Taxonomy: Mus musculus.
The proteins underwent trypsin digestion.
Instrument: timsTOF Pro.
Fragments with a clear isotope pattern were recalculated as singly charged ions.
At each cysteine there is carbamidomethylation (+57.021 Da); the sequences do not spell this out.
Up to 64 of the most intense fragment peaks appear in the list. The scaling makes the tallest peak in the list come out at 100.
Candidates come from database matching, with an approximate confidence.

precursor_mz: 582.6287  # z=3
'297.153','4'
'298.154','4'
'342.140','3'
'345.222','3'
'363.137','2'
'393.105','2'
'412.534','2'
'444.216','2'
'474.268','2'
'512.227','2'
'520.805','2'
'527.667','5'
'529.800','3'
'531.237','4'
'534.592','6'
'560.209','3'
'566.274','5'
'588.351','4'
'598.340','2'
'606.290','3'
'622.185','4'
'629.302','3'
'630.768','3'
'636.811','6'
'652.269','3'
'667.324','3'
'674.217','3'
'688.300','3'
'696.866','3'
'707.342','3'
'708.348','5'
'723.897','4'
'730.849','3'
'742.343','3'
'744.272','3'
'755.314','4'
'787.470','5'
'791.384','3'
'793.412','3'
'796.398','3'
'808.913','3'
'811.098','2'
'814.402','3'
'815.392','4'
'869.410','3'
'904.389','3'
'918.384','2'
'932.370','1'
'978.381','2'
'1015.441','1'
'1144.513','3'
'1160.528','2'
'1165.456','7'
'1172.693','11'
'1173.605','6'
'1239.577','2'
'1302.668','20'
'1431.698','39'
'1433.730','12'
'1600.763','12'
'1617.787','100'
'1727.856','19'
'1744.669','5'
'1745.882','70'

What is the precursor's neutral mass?
It comes to 1744.864 Da, via (m/z − 1.00728) × 3.

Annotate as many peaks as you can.
298.154,b2-NH3+
345.222,y3+
444.216,b3+
474.268,y4+
520.805,y9-H2O++
529.800,y9++
636.811,b10++
688.300,b5+
707.342,y12-H2O++
787.470,y7+
1173.605,y10+
1302.668,y11+
1431.698,y12+
1600.763,y13-NH3+
1617.787,y13+
1745.882,parent+

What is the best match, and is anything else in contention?
KWEEDRDTVIEGLR
Confidence in the match: confident
Runners-up: none